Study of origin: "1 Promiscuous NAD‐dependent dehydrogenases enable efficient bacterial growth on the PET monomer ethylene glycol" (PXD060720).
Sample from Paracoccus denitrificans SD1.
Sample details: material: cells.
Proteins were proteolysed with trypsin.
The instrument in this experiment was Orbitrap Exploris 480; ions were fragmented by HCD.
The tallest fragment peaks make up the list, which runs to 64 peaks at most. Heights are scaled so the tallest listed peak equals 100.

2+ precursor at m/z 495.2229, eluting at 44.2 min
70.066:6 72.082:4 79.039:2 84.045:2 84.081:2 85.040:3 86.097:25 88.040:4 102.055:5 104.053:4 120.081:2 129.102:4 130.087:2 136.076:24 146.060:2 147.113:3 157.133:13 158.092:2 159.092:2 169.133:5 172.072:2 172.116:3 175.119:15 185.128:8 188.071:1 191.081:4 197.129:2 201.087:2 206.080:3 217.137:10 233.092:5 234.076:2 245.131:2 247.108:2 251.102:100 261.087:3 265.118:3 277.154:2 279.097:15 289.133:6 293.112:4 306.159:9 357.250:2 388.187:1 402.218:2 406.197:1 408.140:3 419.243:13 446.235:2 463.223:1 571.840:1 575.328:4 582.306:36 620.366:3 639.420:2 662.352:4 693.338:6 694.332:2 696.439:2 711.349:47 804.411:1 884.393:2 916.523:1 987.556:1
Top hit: DYEYLMR, very high
Modifications: none; Chemical formula: C44H64N10O14S; Monoisotopic mass: 988.4324 Da; Precursor error: -1.2 ppm; Intensity explained: 75%; Backbone bonds with an ion: 5 of 6; From protein: Ribonuclease E (rne, A1B6A5); Location: 304-310; Precursor neutral mass: 988.431 Da
Assignments:
84.045: imm(E-H2O)
86.097: imm(L/I)
88.040: a1
102.055: imm(E)
104.053: imm(M)
136.076: imm(Y)
158.092: y1-NH3
175.119: y1
217.137: LM-CO internal
245.131: LM internal
251.102: a2
261.087: b2-H2O
265.118: YE-CO internal
277.154: YL internal
279.097: b2
289.133: y2-NH3
293.112: YE internal
306.159: y2
388.187: EYL-H2O internal
402.218: y3-NH3
406.197: EYL internal
408.140: b3
419.243: y3
582.306: y4
693.338: y5-H2O
711.349: y5
Probable second peptide in the scan: ALLAEAGYGPGKPLK (3+, m/z 495.62): y1 147.113, b2 185.128, y3 357.250, y6 639.420, y7 696.439, y9 916.523, y10 987.556